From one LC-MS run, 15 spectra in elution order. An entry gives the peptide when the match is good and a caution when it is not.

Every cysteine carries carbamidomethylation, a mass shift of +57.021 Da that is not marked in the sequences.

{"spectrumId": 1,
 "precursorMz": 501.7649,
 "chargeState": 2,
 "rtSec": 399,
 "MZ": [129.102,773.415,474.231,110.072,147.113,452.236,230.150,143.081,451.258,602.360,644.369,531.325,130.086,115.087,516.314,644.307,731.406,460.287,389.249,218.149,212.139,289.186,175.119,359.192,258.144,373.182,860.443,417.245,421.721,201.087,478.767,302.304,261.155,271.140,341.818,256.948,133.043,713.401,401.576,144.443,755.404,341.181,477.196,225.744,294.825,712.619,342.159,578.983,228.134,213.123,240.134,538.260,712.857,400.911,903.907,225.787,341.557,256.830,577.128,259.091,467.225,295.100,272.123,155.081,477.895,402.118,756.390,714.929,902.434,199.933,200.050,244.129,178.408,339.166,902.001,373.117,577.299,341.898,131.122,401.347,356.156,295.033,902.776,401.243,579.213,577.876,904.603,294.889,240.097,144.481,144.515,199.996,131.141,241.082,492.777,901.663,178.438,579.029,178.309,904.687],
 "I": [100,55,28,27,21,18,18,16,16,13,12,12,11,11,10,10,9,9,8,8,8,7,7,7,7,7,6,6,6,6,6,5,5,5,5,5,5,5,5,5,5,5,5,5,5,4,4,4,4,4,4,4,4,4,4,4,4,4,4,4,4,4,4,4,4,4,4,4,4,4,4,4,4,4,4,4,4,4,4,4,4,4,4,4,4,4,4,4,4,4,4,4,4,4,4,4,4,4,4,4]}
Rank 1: AAEEAAAK(gg)K
Assignment confidence: secure
Modifications: a diglycine remnant of ubiquitin on K8
Elemental formula: C41H71N13O16
Error: +1.1 ppm
Peak identities: {"115.087": "a2", "129.102": "y1-H2O", "130.086": "y1-NH3", "143.081": "b2", "147.113": "y1", "244.129": "a3", "272.123": "b3", "389.249": "y2", "421.721": "y7-H2O++", "460.287": "y3", "531.325": "y4", "602.360": "y5", "713.401": "y6-H2O", "731.406": "y6", "860.443": "y7"}
Likely co-fragmented peptide: TKEQVQAAK/2 at m/z 501.78, with y2 218.149, b2 230.150, y3 289.186, b3 359.192, y4 417.245, y5 516.314, y6 644.369, y7 773.415

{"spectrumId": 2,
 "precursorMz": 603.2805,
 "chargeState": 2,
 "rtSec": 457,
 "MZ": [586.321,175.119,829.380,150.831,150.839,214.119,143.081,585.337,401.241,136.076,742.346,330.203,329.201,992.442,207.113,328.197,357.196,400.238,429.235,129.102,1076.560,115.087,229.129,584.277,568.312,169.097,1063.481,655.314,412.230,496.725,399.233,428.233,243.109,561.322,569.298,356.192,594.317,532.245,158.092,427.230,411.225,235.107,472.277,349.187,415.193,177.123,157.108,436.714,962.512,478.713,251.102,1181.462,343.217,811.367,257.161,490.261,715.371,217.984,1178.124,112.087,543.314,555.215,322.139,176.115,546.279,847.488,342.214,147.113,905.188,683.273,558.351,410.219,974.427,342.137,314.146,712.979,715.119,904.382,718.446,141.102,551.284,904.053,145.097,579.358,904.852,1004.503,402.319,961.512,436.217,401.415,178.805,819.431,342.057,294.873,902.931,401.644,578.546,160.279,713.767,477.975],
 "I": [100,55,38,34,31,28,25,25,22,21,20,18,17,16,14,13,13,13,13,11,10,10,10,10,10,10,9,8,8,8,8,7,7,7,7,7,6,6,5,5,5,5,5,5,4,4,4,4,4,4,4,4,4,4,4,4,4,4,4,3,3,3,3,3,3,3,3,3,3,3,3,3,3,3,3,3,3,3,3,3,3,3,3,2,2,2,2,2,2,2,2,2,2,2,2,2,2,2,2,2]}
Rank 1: AAAYSSAGDHQK
Assignment confidence: secure
Modifications: none
Elemental formula: C50H76N16O19
Error: -0.7 ppm
Peak identities: {"115.087": "a2", "129.102": "y1-H2O", "136.076": "Y immonium", "143.081": "b2", "147.113": "y1", "214.119": "b3", "257.161": "y2-H2O", "322.139": "int AYS", "412.230": "y3", "415.193": "y8++", "496.725": "y9++", "532.245": "y10++", "584.277": "y5", "655.314": "y6", "742.346": "y7", "811.367": "y8-H2O", "829.380": "y8", "974.427": "y9-H2O", "992.442": "y9", "1063.481": "y10"}

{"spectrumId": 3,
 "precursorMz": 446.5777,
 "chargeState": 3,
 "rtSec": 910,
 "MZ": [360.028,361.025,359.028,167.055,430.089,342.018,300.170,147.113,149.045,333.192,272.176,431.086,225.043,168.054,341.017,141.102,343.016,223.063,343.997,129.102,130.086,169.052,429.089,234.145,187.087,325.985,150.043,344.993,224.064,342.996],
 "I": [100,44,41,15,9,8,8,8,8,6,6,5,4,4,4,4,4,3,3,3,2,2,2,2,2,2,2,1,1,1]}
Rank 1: QQEEIAHIK(gg)K
Assignment confidence: uncertain
Not ruled out: QQEEIAHIKK(gg) - outside chance
The peaks do not settle the modification site.
Peak identities (best match): {"129.102": "y1-H2O", "130.086": "y1-NH3", "147.113": "y1"}

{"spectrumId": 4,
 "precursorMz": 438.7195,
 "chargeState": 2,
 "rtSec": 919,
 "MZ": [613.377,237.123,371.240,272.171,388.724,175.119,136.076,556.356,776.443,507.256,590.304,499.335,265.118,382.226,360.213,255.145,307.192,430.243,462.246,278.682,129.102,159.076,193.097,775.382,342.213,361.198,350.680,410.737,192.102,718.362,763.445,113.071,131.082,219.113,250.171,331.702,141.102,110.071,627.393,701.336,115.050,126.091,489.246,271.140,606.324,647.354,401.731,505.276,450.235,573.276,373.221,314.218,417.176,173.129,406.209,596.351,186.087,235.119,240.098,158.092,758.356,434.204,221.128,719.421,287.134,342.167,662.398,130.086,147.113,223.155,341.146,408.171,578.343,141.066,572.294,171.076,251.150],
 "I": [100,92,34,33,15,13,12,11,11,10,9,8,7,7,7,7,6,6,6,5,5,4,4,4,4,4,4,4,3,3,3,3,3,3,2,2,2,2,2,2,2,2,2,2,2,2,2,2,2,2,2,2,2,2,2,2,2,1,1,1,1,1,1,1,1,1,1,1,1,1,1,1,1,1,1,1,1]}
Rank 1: TGQQTWR
Assignment confidence: probable
Modifications: none
Elemental formula: C37H57N13O12
Error: -0.6 ppm
Peak identities: {"131.082": "a2", "141.066": "b2-H2O", "158.092": "y1-NH3", "159.076": "b2", "175.119": "y1", "287.134": "b3", "350.680": "y5-H2O++", "361.198": "y2", "462.246": "y3", "572.294": "y4-H2O", "573.276": "y4-NH3", "590.304": "y4", "701.336": "y5-NH3", "718.362": "y5", "758.356": "y6-NH3", "775.382": "y6"}

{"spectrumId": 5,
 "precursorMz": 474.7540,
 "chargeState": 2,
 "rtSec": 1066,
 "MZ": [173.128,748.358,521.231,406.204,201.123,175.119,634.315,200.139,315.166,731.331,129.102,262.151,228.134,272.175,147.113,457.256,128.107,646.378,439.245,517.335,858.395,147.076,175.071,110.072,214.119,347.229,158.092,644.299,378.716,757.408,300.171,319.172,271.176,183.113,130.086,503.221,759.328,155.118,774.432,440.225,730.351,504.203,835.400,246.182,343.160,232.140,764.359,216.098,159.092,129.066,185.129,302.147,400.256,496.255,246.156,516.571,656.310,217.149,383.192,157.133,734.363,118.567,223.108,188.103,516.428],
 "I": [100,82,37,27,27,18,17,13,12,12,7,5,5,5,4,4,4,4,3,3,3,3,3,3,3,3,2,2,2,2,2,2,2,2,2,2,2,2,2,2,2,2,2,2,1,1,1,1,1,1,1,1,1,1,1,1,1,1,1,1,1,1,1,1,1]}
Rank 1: SSQEGITVK
Assignment confidence: probable
Modifications: none
Elemental formula: C39H69N11O16
Error: +1.1 ppm
Peak identities: {"129.102": "y1-H2O", "130.086": "y1-NH3", "147.076": "a2", "147.113": "y1", "175.071": "b2", "246.182": "y2", "347.229": "y3", "378.716": "y7-H2O++", "517.335": "y5", "646.378": "y6", "757.408": "y7-NH3", "774.432": "y7"}

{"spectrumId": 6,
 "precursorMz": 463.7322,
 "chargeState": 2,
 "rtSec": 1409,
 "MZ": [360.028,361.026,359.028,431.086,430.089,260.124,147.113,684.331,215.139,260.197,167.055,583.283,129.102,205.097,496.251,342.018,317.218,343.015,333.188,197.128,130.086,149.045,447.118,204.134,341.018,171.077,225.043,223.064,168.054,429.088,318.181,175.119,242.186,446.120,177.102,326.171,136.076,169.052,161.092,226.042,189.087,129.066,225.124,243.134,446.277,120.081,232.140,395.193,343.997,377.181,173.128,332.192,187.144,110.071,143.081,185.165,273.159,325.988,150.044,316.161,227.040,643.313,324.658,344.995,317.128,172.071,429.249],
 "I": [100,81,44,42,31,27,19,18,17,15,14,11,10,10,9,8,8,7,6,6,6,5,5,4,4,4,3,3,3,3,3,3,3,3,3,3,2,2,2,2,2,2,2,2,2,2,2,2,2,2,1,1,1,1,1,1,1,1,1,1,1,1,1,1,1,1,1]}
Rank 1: EITSYTGR
Assignment confidence: probable
Modifications: none
Elemental formula: C39H63N11O15
Error: -0.7 ppm
Peak identities: {"136.076": "Y immonium", "175.119": "y1", "215.139": "a2", "225.124": "b2-H2O", "232.140": "y2", "243.134": "b2", "316.161": "y3-NH3", "326.171": "b3-H2O", "333.188": "y3", "496.251": "y4", "583.283": "y5", "684.331": "y6"}

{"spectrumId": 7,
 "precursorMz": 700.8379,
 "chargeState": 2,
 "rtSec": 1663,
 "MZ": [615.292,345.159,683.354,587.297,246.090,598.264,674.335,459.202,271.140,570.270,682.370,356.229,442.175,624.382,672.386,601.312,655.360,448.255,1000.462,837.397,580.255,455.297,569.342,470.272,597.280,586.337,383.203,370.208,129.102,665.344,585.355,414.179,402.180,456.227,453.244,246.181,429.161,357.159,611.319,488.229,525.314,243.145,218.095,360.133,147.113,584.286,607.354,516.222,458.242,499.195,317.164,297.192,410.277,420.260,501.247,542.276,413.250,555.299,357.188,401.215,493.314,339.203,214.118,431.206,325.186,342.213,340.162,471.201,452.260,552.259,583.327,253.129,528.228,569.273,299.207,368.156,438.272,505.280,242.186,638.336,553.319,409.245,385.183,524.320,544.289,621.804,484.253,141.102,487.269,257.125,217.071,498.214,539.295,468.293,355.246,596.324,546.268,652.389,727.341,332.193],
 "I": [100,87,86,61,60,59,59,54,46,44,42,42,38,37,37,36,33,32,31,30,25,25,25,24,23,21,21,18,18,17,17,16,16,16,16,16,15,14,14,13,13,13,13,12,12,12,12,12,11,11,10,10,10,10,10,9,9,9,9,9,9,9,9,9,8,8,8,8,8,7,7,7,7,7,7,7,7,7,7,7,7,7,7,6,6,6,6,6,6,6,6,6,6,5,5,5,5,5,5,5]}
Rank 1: ASK(gg)YYPSEDVK
Assignment confidence: probable
Modifications: a diglycine remnant of ubiquitin on K3
Elemental formula: C62H93N15O22
Error: -0.5 ppm
Peak identities: {"129.102": "y1-H2O", "147.113": "y1", "246.181": "y2", "383.203": "b3-H2O", "401.215": "b3", "546.268": "b4-H2O", "621.804": "y9++", "674.335": "y6", "727.341": "b5", "837.397": "y7", "1000.462": "y8"}

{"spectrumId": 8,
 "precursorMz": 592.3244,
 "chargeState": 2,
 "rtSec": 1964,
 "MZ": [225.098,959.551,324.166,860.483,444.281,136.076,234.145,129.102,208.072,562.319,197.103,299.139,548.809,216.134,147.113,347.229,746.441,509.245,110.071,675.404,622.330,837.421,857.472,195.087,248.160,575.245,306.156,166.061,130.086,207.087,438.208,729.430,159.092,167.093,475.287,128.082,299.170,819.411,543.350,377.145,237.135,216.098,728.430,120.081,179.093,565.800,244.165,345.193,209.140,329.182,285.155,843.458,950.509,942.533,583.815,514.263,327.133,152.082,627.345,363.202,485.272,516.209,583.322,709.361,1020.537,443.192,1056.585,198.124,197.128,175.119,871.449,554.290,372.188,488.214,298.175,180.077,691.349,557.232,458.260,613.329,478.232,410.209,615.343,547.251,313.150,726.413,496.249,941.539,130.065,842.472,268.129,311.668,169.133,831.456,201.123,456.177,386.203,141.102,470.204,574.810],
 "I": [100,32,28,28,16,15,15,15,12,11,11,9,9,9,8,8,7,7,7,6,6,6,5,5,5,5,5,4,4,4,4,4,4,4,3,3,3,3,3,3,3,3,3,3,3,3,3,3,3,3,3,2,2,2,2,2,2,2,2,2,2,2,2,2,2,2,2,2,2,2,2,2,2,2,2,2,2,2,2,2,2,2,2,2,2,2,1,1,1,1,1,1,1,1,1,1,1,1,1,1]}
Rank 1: SHVNALSQLSK
Assignment confidence: secure
Modifications: none
Elemental formula: C50H86N16O17
Error: -1.2 ppm
Peak identities: {"110.071": "H immonium", "129.102": "y1-H2O", "130.086": "y1-NH3", "147.113": "y1", "197.103": "a2", "201.123": "int LS", "207.087": "b2-H2O", "209.140": "int HV-CO", "216.098": "int SQ", "216.134": "y2-H2O", "225.098": "b2", "234.145": "y2", "237.135": "int HV", "285.155": "int VNA", "299.170": "int NAL", "306.156": "b3-H2O", "311.668": "b6++", "324.166": "b3", "329.182": "int LSQ", "347.229": "y3", "386.203": "int NALS", "410.209": "b8-H2O++", "438.208": "b4", "458.260": "y4-NH3", "475.287": "y4", "509.245": "b5", "548.809": "y10++", "562.319": "y5", "583.322": "prec-H2O++", "583.815": "prec-NH3++", "622.330": "b6", "675.404": "y6", "691.349": "b7-H2O", "709.361": "b7", "728.430": "y7-H2O", "746.441": "y7", "819.411": "b8-H2O", "837.421": "b8", "842.472": "y8-H2O", "843.458": "y8-NH3", "860.483": "y8", "941.539": "y9-H2O", "942.533": "y9-NH3", "950.509": "b9", "959.551": "y9"}

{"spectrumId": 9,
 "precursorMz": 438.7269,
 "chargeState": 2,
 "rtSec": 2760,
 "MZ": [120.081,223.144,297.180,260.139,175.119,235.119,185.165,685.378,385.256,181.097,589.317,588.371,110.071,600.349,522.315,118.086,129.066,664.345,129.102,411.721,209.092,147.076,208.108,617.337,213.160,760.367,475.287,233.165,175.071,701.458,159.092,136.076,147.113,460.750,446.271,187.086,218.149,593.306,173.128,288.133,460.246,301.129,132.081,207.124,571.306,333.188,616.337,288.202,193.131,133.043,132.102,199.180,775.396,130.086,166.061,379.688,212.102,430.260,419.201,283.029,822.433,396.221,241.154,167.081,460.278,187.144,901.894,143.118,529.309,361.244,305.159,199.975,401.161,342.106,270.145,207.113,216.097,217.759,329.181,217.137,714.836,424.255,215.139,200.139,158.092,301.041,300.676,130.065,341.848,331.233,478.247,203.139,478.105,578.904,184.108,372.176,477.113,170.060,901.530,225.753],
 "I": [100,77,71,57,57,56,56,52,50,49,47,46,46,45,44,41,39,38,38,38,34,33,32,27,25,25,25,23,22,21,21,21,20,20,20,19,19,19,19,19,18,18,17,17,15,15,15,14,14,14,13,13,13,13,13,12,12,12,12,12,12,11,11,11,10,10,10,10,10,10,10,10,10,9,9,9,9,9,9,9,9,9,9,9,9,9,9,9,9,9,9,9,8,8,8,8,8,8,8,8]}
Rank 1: TWEELAK
Assignment confidence: probable
Modifications: none
Elemental formula: C40H61N9O13
Error: +0.4 ppm
Peak identities: {"129.102": "y1-H2O", "130.086": "y1-NH3", "147.113": "y1", "159.092": "W immonium", "200.139": "y2-H2O", "218.149": "y2", "260.139": "a2", "288.133": "b2", "331.233": "y3", "379.688": "y6-NH3++", "460.278": "y4", "571.306": "y5-H2O", "589.317": "y5", "775.396": "y6"}
Likely co-fragmented peptide: QPPNCSFPHYHPLR/4 at m/z 438.21, with y1 175.119, y2 288.202, y3 385.256, y4 522.315, y5 685.378, y6 822.433

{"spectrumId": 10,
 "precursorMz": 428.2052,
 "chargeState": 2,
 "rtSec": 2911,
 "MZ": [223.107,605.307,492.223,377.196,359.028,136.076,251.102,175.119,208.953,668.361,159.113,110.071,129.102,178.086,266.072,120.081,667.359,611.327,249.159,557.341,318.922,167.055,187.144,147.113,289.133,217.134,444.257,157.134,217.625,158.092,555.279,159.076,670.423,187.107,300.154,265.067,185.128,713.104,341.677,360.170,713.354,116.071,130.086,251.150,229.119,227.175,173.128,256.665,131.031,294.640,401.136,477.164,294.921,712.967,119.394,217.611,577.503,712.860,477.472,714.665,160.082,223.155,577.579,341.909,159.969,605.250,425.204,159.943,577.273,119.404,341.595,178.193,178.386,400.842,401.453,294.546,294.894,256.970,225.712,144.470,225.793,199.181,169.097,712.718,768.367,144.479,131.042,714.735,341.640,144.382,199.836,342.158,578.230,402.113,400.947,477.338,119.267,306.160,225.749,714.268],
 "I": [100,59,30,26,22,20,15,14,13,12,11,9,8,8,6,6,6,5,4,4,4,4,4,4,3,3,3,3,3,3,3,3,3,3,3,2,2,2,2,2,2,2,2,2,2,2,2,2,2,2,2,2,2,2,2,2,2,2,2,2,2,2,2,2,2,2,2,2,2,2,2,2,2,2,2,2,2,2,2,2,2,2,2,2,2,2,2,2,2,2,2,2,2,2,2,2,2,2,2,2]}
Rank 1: SYLDAMR
Assignment confidence: secure
Modifications: none
Elemental formula: C36H58N10O12S
Error: +0.2 ppm
Peak identities: {"136.076": "Y immonium", "158.092": "y1-NH3", "175.119": "y1", "223.107": "a2", "229.119": "int LD", "251.102": "b2", "289.133": "y2-NH3", "300.154": "int LDA", "306.160": "y2", "360.170": "y3-NH3", "377.196": "y3", "492.223": "y4", "605.307": "y5", "768.367": "y6"}

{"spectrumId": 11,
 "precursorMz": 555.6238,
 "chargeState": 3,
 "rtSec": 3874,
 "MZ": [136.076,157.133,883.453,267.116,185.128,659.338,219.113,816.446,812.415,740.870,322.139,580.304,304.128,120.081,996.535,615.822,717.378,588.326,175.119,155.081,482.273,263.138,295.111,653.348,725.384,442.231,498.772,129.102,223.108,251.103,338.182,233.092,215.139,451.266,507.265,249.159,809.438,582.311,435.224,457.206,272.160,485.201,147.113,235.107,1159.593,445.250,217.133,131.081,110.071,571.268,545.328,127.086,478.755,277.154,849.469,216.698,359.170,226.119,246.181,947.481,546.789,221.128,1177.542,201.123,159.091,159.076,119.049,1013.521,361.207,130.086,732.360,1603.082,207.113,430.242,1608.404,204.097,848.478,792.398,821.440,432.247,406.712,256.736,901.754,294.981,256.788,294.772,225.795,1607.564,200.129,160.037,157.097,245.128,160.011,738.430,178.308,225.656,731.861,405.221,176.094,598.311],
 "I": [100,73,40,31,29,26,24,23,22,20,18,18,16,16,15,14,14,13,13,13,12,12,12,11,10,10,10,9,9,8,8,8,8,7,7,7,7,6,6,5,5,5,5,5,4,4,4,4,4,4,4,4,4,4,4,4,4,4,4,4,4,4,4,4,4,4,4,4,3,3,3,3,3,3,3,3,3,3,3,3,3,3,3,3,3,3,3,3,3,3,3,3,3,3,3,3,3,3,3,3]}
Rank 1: ALYSAYIASHHLYR
Assignment confidence: secure
Modifications: none
Elemental formula: C78H113N21O20
Error: +1.5 ppm
Peak identities: {"110.071": "H immonium", "131.081": "int SA-CO", "136.076": "Y immonium", "157.133": "a2", "159.076": "int SA", "175.119": "y1", "185.128": "b2", "207.113": "int AY-CO", "223.108": "int YS-CO", "233.092": "int YS-H2O", "235.107": "int AY", "249.159": "int LY-CO", "251.103": "int YS", "272.160": "int IAS", "277.154": "int LY", "304.128": "int YSA-H2O", "322.139": "int YSA", "338.182": "y2", "406.712": "y6++", "435.224": "b4", "442.231": "y7++", "451.266": "y3", "485.201": "int YSAY", "498.772": "y8++", "580.304": "y9++", "588.326": "y4", "615.822": "y10++", "659.338": "y11++", "725.384": "y5", "731.861": "y12-H2O++", "732.360": "y12-NH3++", "740.870": "y12++", "812.415": "y6", "883.453": "y7", "996.535": "y8", "1159.593": "y9"}

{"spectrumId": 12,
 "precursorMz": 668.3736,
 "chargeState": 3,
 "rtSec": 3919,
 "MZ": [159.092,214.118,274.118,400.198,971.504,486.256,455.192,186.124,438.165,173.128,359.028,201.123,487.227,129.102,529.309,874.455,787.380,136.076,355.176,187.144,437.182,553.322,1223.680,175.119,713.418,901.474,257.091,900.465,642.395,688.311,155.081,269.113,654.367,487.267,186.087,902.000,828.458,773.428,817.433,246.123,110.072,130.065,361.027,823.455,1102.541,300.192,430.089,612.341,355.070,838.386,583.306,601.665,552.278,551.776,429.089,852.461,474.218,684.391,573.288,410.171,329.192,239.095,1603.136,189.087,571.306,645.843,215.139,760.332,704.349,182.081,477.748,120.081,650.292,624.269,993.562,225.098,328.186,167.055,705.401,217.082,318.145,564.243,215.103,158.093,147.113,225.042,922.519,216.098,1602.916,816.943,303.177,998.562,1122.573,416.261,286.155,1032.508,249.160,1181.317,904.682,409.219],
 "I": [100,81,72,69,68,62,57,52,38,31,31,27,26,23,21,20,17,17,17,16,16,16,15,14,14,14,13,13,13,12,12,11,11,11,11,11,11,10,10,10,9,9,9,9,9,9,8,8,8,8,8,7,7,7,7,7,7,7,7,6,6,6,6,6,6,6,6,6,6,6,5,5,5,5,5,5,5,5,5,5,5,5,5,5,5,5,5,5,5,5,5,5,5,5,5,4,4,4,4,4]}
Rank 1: SIVASHGKPGAGLDALSLPGR
Assignment confidence: secure
Modifications: none
Elemental formula: C87H147N27O27
Error: +1.5 ppm
Peak identities: {"110.072": "H immonium", "158.093": "y1-NH3", "173.128": "a2", "175.119": "y1", "201.123": "b2", "300.192": "b3", "329.192": "y3", "529.309": "y5", "601.665": "y19+++", "612.341": "y13++", "642.395": "y6", "645.843": "b14++", "773.428": "y16++", "816.943": "y17++", "828.458": "y8", "852.461": "y18++", "902.000": "y19++", "998.562": "y10", "1223.680": "y13"}
Likely co-fragmented peptide: SEKEVDVLMPGYTHLQR/3 at m/z 668.01, with b2 217.082, y2 303.177, y3 416.261, b4 474.218, y4 553.322, b5 573.288, y5 654.367, b6 688.311, b7 787.380, y6 817.433, y7 874.455, b8 900.465, y8 971.504, y9 1102.541

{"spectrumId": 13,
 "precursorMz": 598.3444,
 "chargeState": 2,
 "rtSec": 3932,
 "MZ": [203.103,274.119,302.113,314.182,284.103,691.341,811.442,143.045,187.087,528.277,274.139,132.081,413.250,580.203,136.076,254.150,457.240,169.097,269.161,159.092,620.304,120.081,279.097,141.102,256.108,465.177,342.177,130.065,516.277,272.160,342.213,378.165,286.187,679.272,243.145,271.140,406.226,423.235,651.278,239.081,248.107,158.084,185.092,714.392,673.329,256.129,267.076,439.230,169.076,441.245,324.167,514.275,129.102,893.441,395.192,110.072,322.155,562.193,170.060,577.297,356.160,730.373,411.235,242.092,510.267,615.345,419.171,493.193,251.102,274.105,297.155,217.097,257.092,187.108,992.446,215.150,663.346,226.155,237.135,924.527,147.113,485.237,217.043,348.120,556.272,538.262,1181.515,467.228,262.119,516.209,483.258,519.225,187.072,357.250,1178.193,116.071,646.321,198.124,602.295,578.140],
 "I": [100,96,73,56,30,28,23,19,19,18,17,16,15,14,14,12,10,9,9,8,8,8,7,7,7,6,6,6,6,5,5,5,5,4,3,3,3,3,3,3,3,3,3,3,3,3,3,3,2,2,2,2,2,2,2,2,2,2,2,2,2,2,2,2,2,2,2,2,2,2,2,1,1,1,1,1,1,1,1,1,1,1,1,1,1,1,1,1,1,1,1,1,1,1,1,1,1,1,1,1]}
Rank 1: GTILPSLGANPR
Assignment confidence: probable
Modifications: none
Elemental formula: C52H90N16O16
Error: +1.8 ppm
Peak identities: {"254.150": "b3-H2O", "272.160": "b3", "314.182": "y6++", "406.226": "y8++", "514.275": "y5", "714.392": "y7", "811.442": "y8", "924.527": "b10"}

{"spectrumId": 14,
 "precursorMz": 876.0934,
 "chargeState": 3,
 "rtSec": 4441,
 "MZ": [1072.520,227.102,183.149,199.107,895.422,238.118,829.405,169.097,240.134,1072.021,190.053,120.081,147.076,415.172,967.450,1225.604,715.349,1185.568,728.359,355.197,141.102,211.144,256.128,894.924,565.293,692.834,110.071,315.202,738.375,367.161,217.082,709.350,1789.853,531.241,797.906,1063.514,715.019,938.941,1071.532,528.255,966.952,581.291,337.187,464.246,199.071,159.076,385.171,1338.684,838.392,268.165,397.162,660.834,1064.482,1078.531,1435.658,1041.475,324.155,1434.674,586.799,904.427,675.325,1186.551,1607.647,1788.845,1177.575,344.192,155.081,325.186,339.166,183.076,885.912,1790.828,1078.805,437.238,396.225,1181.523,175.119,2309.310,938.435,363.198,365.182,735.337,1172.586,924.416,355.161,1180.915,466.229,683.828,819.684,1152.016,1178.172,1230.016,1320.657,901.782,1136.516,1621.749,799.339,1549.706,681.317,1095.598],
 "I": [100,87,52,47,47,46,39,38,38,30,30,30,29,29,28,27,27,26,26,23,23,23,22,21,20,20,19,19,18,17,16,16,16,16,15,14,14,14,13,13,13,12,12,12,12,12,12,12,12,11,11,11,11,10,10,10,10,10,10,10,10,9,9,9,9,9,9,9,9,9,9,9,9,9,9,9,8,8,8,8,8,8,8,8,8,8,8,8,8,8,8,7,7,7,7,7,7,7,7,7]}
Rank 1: ASVPEPIGSPAADDFTK(gg)TYTTSTR
Assignment confidence: secure
Modifications: a diglycine remnant of ubiquitin on K17
Elemental formula: C113H176N30O42
Error: +1.0 ppm
Peak identities: {"120.081": "F immonium", "159.076": "b2", "175.119": "y1", "238.118": "int SPA-H2O", "240.134": "b3-H2O", "256.128": "int SPA", "268.165": "int PIG", "324.155": "int PEP", "337.187": "b4-H2O", "355.161": "int PAAD", "355.197": "b4", "363.198": "y3", "437.238": "int PEPI", "464.246": "y4", "466.229": "b5-H2O", "565.293": "y5", "581.291": "b6", "586.799": "y9++", "728.359": "y6", "829.405": "y7", "885.912": "y15-H2O++", "894.924": "y15++", "938.435": "y16++", "938.941": "y16++ isotope", "966.952": "y17++", "967.450": "y17++ isotope", "1063.514": "y19-NH3++", "1071.532": "y8", "1072.021": "y19++", "1172.586": "y9", "1225.604": "y22-H2O++", "1434.674": "y11", "1549.706": "y12", "1788.845": "y15", "1789.853": "y15 isotope"}

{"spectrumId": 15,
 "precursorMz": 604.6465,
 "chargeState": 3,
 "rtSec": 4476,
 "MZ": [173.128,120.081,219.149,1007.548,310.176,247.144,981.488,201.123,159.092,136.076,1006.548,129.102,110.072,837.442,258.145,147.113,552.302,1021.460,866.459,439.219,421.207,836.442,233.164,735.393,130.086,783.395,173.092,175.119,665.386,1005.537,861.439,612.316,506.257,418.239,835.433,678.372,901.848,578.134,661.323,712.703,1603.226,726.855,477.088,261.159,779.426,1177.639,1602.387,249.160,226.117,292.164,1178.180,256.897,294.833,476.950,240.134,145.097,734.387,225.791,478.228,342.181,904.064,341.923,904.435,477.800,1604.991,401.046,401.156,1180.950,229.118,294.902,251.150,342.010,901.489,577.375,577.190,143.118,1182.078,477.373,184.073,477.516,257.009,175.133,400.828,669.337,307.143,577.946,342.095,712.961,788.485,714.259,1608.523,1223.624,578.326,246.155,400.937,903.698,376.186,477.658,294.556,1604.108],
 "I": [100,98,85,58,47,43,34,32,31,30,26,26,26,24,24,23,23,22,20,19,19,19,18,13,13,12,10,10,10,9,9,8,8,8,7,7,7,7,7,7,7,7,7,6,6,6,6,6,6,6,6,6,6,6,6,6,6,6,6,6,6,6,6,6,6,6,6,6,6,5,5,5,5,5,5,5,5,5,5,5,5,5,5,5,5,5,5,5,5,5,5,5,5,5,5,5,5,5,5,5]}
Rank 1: VFLDNK(gg)DSNLLEYK
Assignment confidence: secure
Modifications: a diglycine remnant of ubiquitin on K6
Elemental formula: C81H126N20O27
Error: +4.2 ppm
Peak identities: {"120.081": "F immonium", "129.102": "y1-H2O", "130.086": "y1-NH3", "136.076": "Y immonium", "147.113": "y1", "219.149": "a2", "247.144": "b2", "292.164": "y2-H2O", "310.176": "y2", "376.186": "int FLD", "421.207": "y3-H2O", "439.219": "y3", "552.302": "y4", "612.316": "y9++", "665.386": "y5", "669.337": "y10++", "726.855": "y11++", "779.426": "y6", "783.395": "y12++", "866.459": "y7", "981.488": "y8", "1223.624": "y9"}

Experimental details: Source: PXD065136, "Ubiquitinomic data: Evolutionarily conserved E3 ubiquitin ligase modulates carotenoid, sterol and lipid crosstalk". organism=Phaffia rhodozyma. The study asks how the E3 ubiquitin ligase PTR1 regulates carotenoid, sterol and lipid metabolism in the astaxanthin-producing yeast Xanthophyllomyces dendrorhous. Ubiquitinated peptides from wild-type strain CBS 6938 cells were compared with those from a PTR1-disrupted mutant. Conditions of this sample: strain: CBS 6938; material: cells; time: 12 h culture; extract: K-ε-GG ubiquitin remnant peptide enrichment. The digestion used trypsin. The mass spectrometer used was Q Exactive HF-X, with HCD as the fragmentation method.